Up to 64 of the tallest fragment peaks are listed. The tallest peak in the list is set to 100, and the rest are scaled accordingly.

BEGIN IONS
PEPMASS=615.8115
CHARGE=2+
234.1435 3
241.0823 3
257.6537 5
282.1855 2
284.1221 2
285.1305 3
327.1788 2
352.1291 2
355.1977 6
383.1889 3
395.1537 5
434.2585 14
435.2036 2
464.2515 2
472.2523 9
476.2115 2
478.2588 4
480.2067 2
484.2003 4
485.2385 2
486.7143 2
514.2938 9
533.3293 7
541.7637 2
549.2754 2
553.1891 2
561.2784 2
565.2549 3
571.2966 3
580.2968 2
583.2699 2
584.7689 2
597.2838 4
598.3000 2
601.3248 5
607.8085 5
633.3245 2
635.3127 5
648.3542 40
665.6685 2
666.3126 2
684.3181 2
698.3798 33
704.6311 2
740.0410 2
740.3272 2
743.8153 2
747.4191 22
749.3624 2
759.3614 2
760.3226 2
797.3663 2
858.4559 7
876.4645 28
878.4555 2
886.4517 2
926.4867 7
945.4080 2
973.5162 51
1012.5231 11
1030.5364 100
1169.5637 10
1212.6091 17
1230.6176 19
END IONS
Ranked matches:
* AEGPEVDVSLSK (very strong)
Modified residues: none
Monoisotopic mass: 1229.6139 Da
Mass error: -4.5 ppm
Explained intensity: 64%
From protein: AHNAK nucleoprotein (Ahnak, A0ABK0LFP9)
Neutral mass: 1229.608 Da
Order taken from the database: S9-L10, S11-K12
Peak assignments:
234.1435: y2+ +SK
434.2585: y4+ +SL
533.3293: y5+ +V
648.3542: y6+ +D
747.4191: y7+ +V
876.4645: y8+ +E
973.5162: y9+ +P
1030.5364: y10+ +G
580.2968: y11++ +E
484.2003: b5+
583.2699: b6+ +V
797.3663: b8+ +DV
858.4559: y8-H2O+
478.2588: y9-H2O++
1012.5231: y10-H2O+
565.2549: b6-H2O+
1230.6176: precursor+
284.1221: internal EGP
383.1889: internal GPEV

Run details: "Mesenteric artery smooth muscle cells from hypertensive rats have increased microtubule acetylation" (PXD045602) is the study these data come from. The sample is from Rattus norvegicus. Sample conditions: material: mesenteric artery; extract: anti-acetylated tubulin immunoprecipitation, trypsin and Glu-C digest. Proteolysis was carried out with trypsin. The data come from timsTOF Pro. Multiply charged fragments may be listed at their singly charged m/z, since the data were charge-deconvoluted.